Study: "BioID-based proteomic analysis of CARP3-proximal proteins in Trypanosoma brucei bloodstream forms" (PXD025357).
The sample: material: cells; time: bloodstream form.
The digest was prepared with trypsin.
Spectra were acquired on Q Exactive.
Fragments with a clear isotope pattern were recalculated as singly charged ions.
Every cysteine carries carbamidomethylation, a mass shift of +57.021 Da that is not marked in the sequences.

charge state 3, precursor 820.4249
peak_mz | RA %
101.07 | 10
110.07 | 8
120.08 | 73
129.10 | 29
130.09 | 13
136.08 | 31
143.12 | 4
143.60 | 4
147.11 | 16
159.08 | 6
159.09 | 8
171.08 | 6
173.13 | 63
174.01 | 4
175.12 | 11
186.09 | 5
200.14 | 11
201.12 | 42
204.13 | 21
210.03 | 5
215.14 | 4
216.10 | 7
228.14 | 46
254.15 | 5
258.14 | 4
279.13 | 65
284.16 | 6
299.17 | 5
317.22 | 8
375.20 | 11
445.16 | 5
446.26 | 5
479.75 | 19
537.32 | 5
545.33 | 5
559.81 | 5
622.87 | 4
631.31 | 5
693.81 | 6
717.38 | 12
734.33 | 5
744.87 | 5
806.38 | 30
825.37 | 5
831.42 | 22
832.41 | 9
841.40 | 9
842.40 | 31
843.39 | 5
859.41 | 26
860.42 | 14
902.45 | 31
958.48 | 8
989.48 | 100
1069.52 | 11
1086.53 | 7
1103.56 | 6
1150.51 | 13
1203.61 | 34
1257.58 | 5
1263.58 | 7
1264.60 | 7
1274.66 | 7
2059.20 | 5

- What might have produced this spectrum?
  TVTNTENVVQVATISANGDVELGK, secure, 99%

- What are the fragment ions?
  989.48 → y10
173.13 → a2
228.14 → int(VQ)
201.12 → b2
1203.61 → y12
842.40 → b8-17
902.45 → y9
129.10 → y1-18
859.41 → b8
831.42 → y8
204.13 → y2
147.11 → y1
130.09 → y1-17
717.38 → y7
200.14 → int(VQ-28)
1069.52 → b10-17
101.07 → imm. Q
841.40 → b8-18
958.48 → b9
317.22 → y3
1086.53 → b10
216.10 → int(TN)
1274.66 → y13
159.08 → int(SA)
284.16 → b3-18
545.33 → y5
186.09 → int(AN)
446.26 → y4
215.14 → int(TI)

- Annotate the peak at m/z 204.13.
  m/z 204.13 is labelled y2, which refers to the last 2 residues (GK), charge 1+.